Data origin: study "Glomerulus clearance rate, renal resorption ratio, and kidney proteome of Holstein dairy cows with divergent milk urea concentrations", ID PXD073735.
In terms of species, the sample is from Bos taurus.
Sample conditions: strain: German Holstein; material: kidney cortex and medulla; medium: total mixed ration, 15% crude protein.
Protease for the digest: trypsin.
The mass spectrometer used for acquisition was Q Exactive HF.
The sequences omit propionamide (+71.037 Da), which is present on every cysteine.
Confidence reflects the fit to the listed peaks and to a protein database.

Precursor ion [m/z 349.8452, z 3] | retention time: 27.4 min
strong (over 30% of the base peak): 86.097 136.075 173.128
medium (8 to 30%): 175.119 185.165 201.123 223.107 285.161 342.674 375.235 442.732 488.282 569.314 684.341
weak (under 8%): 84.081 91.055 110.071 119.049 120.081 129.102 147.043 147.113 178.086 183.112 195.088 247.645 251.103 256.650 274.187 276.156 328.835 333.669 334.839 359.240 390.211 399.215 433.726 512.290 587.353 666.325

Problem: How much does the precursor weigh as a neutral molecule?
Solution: Multiplying (m/z − 1.00728) by 3 gives a neutral mass of 1046.514 Da.

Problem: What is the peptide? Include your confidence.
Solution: YSLDGHTVR
How sure: confident, 99%
Next best: none in contention

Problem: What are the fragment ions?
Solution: 175.119 (y1), 274.187 (y2), 375.235 (y3), 512.290 (y4), 256.650 (y4++), 569.314 (y5), 285.161 (y5++), 684.341 (y6), 342.674 (y6++), 399.215 (y7++), 442.732 (y8++), 251.103 (b2), 247.645 (y4-H2O++), 276.156 (y5-H2O++), 666.325 (y6-H2O), 333.669 (y6-H2O++), 390.211 (y7-H2O++), 433.726 (y8-H2O++), 223.107 (a2), 173.128 (int. SL-CO), 183.112 (int. SL-H2O), 195.088 (int. GH), 201.123 (int. SL), 86.097 (immonium L/I), 110.071 (immonium H), 136.075 (immonium Y)